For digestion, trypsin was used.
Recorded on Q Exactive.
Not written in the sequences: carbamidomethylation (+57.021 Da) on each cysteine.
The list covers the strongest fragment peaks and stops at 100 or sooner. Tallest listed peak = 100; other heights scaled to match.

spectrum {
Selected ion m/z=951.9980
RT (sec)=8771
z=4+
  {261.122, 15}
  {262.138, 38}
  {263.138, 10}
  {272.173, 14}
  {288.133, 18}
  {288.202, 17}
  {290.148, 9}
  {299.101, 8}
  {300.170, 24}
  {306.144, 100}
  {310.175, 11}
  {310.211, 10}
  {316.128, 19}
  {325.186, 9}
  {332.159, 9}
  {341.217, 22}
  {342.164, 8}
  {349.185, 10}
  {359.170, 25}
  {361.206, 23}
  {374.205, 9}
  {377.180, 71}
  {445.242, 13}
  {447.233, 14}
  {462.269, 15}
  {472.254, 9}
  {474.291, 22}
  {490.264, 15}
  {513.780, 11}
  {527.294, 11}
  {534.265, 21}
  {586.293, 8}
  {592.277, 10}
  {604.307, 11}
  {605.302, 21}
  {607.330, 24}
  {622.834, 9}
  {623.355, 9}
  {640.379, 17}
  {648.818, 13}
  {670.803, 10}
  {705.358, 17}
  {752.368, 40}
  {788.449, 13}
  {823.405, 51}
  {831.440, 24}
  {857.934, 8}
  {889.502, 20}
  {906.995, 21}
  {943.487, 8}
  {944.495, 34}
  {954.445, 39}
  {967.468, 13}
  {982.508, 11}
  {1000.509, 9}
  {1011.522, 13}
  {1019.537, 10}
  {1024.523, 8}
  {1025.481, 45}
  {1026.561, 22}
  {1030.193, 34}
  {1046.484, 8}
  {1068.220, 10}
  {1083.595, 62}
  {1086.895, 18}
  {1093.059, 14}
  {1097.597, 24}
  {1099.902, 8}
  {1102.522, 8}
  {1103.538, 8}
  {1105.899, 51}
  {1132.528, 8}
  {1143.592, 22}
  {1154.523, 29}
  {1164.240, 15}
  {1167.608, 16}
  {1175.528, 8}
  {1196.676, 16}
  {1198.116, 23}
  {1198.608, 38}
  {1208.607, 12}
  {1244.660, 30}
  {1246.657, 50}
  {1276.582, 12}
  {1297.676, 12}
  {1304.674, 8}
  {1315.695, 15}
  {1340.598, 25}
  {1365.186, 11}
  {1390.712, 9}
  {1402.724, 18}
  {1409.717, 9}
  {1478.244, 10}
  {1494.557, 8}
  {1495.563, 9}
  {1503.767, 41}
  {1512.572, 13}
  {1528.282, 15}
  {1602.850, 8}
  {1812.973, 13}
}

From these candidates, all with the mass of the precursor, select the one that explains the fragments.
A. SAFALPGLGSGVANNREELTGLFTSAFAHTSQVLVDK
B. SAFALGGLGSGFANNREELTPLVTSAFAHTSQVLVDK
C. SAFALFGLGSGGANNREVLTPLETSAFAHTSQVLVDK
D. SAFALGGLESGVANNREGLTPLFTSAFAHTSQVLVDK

Which one? B, SAFALGGLGSGFANNREELTPLVTSAFAHTSQVLVDK.

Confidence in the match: almost certain
Assigned peaks: 306.144 is b3, 377.180 is b4, 1105.899 is y32^3, 1503.767 is y14, 752.368 is b16-17^2, 262.138 is y2, 1030.193 is y29^3, 1244.660 is y11, 359.170 is b4-18, 1097.597 is y10, 361.206 is y3, 1143.592 is y33^3, 341.217 is int(QVL), 1026.561 is y9, 474.291 is y4, 906.995 is y17^2, 889.502 is y8, 1402.724 is y13, 288.133 is b3-18, 1086.895 is y31^3, 490.264 is b5, 462.269 is a5, 1315.695 is y12, 1093.059 is b22-18^2, 788.449 is y7, 1812.973 is y17, 1297.676 is y12-18, 604.307 is b7, 513.780 is y9^2, 349.185 is a4, 310.211 is int(PLV), 290.148 is int(AFA), 622.834 is y11^2, 472.254 is b5-18, 586.293 is b7-18, 1602.850 is y15